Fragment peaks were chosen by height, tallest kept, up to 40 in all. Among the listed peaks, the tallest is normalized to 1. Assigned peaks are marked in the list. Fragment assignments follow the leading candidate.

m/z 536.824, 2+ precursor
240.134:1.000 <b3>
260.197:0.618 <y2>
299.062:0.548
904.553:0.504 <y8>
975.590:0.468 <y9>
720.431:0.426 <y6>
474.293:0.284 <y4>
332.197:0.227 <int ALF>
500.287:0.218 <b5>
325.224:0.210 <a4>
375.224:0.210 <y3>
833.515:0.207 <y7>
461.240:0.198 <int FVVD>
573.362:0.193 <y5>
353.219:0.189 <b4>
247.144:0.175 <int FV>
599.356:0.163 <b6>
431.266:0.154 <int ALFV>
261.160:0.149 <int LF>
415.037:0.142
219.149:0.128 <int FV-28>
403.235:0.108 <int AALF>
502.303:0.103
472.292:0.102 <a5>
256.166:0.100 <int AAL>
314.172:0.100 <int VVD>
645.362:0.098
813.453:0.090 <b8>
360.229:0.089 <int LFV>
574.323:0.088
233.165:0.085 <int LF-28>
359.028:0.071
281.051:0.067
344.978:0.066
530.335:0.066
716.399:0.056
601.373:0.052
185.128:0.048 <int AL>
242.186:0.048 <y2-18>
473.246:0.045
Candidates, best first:
- PAALFVVDIK 0.99
Elemental formula: C52H85N11O13
Backbone bonds with an ion: 8 of 9
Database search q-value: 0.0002
Protein: Small ribosomal subunit protein uS2 (rpsB, Q8KBK6)
Protein positions: 159-168
Termini: one end was not made by the enzyme
Order not shown by the fragments: I9-K10

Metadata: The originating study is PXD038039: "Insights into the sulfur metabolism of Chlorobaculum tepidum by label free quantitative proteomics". Organism: Chlorobaculum tepidum TLS. Sample conditions: material: whole cell lysate; time: 20 hours post incubation. Digestion: trypsin. Fragmented using HCD.